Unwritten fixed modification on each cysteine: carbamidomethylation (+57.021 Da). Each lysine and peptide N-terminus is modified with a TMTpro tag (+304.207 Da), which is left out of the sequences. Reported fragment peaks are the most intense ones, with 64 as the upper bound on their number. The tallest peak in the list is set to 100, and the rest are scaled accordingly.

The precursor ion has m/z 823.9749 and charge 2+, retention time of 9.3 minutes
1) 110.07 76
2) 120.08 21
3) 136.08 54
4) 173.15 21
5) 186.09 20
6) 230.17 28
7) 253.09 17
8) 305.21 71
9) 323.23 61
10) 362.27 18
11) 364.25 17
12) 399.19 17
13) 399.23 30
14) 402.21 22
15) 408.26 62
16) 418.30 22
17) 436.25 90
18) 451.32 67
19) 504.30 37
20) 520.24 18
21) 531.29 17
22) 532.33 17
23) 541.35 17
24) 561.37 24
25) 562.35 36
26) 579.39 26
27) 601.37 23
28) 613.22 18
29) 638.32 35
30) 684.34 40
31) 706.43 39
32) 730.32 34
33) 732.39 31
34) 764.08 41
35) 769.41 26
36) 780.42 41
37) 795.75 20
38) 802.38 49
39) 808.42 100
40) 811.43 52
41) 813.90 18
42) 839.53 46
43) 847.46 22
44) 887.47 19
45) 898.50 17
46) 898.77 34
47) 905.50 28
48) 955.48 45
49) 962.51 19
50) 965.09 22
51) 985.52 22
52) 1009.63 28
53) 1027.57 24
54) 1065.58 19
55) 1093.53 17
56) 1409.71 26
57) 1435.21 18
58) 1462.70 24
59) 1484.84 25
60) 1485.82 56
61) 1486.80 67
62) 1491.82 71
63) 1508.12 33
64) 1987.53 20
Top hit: MSDGLFLQK [high]
Modified residues: only the fixed ones | Chemical formula: C62[13C]14H125N13[15N]4O20S | Calculated mass: 1645.9359 Da | Error: -0.4 ppm | Intensity explained: 32% | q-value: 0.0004 | Protein match: Isocitrate dehydrogenase [NAD] subunit alpha, mitochondrial (IDH3A, P50213) | Residues: 206-214 | Protein's organism: Homo sapiens | Order taken from the database: S2-D3, G4-L5
Fragment assignments:
120.08 → immonium F
305.21 → cleaved tag
408.26 → a1+
436.25 → b1+
451.32 → y1+
561.37 → y2-H2O+
562.35 → y2-NH3+
579.39 → y2+
638.32 → b3+
780.42 → a5+
808.42 → b5+
839.53 → y4+
955.48 → b6+
1009.63 → y6+

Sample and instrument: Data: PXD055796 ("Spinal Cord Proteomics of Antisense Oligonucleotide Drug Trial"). Sampled organism(s): Homo sapiens. Sample conditions: run type: fraction series; material: spinal cord tissue; extract: high-pH reversed-phase peptide fraction; fraction: 23. The digestion used trypsin. Instrument: Orbitrap Astral, HCD.